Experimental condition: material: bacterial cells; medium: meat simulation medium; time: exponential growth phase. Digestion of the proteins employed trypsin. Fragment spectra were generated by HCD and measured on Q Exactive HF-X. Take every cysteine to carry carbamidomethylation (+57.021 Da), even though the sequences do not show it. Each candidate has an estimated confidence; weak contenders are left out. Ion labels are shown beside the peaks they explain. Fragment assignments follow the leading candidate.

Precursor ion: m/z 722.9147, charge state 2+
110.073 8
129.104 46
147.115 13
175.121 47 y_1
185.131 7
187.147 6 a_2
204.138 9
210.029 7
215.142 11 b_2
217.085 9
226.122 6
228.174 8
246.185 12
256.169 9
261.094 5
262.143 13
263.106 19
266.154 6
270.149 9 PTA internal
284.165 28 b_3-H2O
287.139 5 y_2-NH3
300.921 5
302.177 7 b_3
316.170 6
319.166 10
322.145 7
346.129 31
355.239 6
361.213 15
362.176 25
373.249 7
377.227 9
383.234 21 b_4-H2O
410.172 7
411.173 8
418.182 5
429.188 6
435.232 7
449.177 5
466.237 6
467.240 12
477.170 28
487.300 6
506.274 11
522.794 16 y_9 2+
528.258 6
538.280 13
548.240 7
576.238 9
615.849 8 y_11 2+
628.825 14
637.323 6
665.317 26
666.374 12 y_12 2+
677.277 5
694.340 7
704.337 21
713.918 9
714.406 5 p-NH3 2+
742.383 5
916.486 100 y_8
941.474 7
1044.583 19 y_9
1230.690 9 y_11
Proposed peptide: ITSVKPTALETER, highly likely
Modifications: none
Chemical formula: C62H109N17O22
Calculated monoisotopic mass: 1443.7933 Da
Observed mass: 1443.815 Da